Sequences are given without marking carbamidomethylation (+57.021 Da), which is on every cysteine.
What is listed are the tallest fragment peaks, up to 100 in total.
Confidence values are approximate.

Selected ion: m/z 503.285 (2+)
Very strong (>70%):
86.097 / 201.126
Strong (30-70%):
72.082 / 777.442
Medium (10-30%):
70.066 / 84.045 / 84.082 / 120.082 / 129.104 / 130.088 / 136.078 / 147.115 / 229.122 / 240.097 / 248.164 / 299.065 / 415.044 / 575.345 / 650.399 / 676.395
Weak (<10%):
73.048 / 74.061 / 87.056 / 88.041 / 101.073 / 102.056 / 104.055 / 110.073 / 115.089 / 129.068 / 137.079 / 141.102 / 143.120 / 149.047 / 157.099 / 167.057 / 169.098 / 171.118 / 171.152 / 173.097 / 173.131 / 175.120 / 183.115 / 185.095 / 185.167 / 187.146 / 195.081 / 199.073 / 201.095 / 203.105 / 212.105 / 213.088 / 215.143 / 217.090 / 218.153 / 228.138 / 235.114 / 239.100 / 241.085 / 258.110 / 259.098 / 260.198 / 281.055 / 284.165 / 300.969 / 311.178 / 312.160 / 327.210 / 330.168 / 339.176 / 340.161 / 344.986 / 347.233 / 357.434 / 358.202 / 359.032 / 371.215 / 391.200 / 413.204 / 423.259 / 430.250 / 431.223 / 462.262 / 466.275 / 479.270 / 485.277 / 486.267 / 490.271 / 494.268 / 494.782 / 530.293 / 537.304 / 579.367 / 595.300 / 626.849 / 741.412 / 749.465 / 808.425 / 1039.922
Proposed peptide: DLTTLDVTK
Conf.: 99%
Lower-ranked matches: n/a
Modifications: none; Share of listed intensity explained: 54%; Cleavages seen: 7 of 8
Explained peaks:
| m/z | ion |
|---|---|
| 147.115 | y1 +K |
| 248.164 | y2 +T |
| 347.233 | y3 +V |
| 462.262 | y4 +D |
| 575.345 | y5 +L |
| 676.395 | y6 +T |
| 777.442 | y7 +T |
| 229.122 | b2 +DL |
| 330.168 | b3 +T |
| 431.223 | b4 +T |
| 129.104 | y1-H2O |
| 130.088 | y1-NH3 |
| 312.160 | b3-H2O |
| 413.204 | b4-H2O |
| 88.041 | a1 |
| 201.126 | a2 |
| 185.095 | internal TT-H2O |
| 187.146 | internal LT-CO |
| 203.105 | internal TT |
| 215.143 | internal LT |
| 72.082 | V immonium |
| 74.061 | T immonium |
| 84.082 | K-NH3 immonium |
| 86.097 | L/I immonium |

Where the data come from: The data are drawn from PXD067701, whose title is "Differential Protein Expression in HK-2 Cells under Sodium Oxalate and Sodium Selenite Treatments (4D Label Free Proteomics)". This one is from Homo sapiens. Human proximal tubular HK-2 cells were exposed to sodium oxalate (with sodium selenite also studied) to investigate oxalate-induced injury and ferroptosis by label-free proteomics. These runs hold untreated HK-2 cells and sodium oxalate-treated cells, three replicates each. Sample details: strain: HK-2; material: cells; treatment: sodium oxalate. The sample was digested using trypsin. Instrument and fragmentation method: Q Exactive, HCD.